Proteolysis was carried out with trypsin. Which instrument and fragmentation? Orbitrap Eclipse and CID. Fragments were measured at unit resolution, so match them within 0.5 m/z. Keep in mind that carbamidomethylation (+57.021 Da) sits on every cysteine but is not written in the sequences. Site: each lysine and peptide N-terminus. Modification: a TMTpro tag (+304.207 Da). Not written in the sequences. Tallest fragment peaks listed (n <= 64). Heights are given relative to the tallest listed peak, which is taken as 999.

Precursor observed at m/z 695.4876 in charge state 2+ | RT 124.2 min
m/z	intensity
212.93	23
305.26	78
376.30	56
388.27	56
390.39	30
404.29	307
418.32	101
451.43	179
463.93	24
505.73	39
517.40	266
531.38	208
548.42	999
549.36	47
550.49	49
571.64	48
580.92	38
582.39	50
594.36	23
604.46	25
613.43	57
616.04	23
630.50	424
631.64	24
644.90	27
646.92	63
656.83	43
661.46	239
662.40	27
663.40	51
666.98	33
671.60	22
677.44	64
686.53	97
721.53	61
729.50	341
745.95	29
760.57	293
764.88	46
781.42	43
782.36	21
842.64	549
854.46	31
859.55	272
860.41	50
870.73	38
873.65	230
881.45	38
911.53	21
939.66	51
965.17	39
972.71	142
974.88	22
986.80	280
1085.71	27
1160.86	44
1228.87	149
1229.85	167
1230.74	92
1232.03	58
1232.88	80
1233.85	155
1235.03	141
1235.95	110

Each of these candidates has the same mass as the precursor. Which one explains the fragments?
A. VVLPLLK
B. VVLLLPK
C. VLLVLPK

Option C: VLLVLPK. b and y ions that find a matching peak: 7 for A, 10 for B and 12 for C.

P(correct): 99%
Labelled peaks: a1 = 376.30, b1 = 404.29, y1 = 451.43, b2 = 517.40, y2-NH3 = 531.38, y2 = 548.42, y2 13C = 549.36, b3 = 630.50, b3 13C = 631.64, y3 = 661.46, y3 13C = 662.40, p-H2O^2 = 686.53, b4 = 729.50, y4 = 760.57, b5 = 842.64, y5 = 873.65, b6 = 939.66, y6 = 986.80